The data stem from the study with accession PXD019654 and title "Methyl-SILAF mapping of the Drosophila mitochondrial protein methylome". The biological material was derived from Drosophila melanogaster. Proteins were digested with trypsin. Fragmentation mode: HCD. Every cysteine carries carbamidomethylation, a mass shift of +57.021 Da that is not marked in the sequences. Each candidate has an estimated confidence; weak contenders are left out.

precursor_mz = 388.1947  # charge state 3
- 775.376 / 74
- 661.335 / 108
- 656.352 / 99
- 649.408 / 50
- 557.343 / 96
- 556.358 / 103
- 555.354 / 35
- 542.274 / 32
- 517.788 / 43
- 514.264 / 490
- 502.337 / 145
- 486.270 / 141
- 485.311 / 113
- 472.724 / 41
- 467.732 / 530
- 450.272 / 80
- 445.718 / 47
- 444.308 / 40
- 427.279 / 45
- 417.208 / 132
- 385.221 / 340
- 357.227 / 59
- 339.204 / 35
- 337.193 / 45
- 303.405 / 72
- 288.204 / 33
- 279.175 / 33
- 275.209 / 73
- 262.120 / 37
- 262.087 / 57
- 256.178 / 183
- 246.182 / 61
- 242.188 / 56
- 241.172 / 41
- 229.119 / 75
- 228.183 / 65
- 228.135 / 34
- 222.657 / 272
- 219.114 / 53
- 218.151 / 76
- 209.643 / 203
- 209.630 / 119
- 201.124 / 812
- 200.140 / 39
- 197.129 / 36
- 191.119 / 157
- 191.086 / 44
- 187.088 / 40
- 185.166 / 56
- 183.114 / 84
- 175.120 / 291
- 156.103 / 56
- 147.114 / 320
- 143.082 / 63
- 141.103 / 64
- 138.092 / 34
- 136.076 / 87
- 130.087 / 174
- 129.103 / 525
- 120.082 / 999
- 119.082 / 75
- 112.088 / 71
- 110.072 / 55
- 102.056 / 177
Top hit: DLTCNDLRR 0.99
Elemental formula: C45H79N17O17S
Theoretical neutral mass: 1161.5561 Da
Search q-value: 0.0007
Taxon: Drosophila melanogaster
Observed mass: 1161.562 Da
Residues whose order the peaks leave open: D1-L2, N5-D6, L7-R8
Ion assignments:
m/z 112.088: R-NH3 immonium
m/z 175.120: y1
m/z 201.124: a2
m/z 222.657: y3++
m/z 229.119: b2
m/z 337.193: y5++
m/z 417.208: y6++
m/z 427.279: y3-NH3
m/z 444.308: y3
m/z 467.732: y7++
m/z 656.352: y5-NH3
Likely interfering peptide: RVEEFNLKK (3+), giving y1 147.114, b2 256.178, y2 275.209, b3 385.221, y4 502.337, b4 514.264, y5 649.408, b5 661.335, b6 775.376